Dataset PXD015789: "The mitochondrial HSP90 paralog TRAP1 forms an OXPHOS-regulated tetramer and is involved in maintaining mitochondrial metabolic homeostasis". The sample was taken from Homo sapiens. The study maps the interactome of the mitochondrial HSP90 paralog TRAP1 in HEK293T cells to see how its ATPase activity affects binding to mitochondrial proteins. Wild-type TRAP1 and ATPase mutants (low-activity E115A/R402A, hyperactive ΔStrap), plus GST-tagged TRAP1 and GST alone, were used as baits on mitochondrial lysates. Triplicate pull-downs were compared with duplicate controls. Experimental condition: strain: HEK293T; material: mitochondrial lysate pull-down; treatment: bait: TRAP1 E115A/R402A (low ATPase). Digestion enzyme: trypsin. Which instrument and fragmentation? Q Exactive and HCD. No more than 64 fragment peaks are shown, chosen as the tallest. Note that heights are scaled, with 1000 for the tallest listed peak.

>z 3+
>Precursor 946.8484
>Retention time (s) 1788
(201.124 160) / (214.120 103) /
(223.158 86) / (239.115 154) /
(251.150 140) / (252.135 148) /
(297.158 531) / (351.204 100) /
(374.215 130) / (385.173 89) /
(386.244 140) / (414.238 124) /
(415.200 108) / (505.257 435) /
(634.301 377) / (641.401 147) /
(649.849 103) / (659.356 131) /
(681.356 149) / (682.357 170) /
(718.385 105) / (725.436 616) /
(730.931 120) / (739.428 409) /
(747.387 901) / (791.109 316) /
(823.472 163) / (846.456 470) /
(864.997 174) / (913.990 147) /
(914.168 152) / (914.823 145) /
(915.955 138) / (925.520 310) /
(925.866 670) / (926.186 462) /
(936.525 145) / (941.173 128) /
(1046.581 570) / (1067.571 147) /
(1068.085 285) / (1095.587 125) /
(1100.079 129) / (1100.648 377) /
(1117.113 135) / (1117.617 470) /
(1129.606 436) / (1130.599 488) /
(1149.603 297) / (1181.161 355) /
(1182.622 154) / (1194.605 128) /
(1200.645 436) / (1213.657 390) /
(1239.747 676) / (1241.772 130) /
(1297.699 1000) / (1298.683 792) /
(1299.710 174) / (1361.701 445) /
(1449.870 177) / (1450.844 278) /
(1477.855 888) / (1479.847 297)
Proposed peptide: VTNVKVTLRLDTHPAM[Oxidation]VTVLEMGAAR [90%]
Chemical formula: C122H212N36O37S2
Cleavages seen: 12 of 25
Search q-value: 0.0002
From protein: Heat shock protein 75 kDa, mitochondrial (TRAP1, Q12931)
Observed mass: 2837.523 Da
Order taken from the database: V1-T2, N3-V4, K5-V6, T7-D11, T12-H13, P14-A15, V17-T18, G23-R26
Matched peaks:
b2	201.124
b3-18	297.158
y4	374.215
a4	386.244
b4	414.238
int(PAM[Oxidation]V)	415.200
y5	505.257
y6	634.301
b6	641.401
y13^2	681.356
b13^2	739.428
y7	747.387
b15^2	823.472
y8	846.456
precursor-64^3	925.520
precursor-17^3	941.173
y10	1046.581
y11-64	1129.606
y12-64	1200.645
b11	1239.747
y13-64	1297.699
y13	1361.701
a13	1449.870
b13	1477.855